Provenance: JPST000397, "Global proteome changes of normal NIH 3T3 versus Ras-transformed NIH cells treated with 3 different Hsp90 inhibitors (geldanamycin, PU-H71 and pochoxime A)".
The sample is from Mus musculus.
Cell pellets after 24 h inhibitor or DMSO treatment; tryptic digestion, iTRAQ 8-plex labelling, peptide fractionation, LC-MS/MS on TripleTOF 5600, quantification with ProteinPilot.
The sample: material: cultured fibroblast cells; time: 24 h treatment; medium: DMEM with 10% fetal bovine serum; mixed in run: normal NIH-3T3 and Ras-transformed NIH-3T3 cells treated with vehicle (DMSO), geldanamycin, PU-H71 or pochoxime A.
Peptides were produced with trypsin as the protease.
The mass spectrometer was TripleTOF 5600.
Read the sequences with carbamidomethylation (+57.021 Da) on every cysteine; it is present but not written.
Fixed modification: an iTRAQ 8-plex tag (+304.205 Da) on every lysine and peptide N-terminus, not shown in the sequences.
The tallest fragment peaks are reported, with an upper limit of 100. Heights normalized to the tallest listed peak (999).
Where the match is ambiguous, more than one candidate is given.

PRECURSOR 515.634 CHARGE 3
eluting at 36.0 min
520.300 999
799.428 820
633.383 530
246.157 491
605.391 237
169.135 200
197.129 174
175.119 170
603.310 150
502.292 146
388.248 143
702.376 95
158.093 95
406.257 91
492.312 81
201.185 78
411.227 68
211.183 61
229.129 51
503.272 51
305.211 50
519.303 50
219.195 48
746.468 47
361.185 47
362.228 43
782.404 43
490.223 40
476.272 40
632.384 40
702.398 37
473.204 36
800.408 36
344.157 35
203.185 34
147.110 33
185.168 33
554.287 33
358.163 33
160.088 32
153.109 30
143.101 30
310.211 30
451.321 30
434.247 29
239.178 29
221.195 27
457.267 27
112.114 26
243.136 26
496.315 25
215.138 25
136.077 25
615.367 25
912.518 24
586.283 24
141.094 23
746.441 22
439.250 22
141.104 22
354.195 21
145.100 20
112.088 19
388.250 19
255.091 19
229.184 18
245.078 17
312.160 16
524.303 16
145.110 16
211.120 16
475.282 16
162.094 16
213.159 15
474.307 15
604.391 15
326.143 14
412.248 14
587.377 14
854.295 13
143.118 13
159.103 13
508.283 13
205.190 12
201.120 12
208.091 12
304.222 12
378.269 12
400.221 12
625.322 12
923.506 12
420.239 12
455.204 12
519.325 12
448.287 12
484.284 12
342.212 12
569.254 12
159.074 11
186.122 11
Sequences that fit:
1. TNIIPVIEDAR (85%)
2. TNIIPVLEDAR (10%)
Mass alone cannot separate the I and L versions.
Mods: only the fixed ones | Molecular formula: C61[13C]7H117N18[15N]O21 | Monoisotopic mass: 1543.8877 Da | Share of listed intensity explained: 71% | Observed mass: 1543.880 Da | Residues the ladder does not order: none
Explained peaks for the leading candidate: 175.119 y1 | 246.157 y2 | 361.185 y3 | 490.223 y4 | 603.310 y5 | 702.376 y6 | 799.428 y7 | 400.221 y7++ | 912.518 y8 | 406.257 b1 | 520.300 b2 | 633.383 b3 | 746.468 b4 | 158.093 y1-NH3 | 229.129 y2-NH3 | 344.157 y3-NH3 | 473.204 y4-NH3 | 586.283 y5-NH3 | 782.404 y7-NH3 | 502.292 b2-H2O | 503.272 b2-NH3 | 615.367 b3-H2O | 378.269 a1 | 492.312 a2 | 605.391 a3 | 197.129 internal-PV | 213.159 internal-VI | 245.078 internal-ED | 310.211 internal-IPV | 358.163 internal-IED | 112.088 imm. R-NH3 | 305.211 tag ion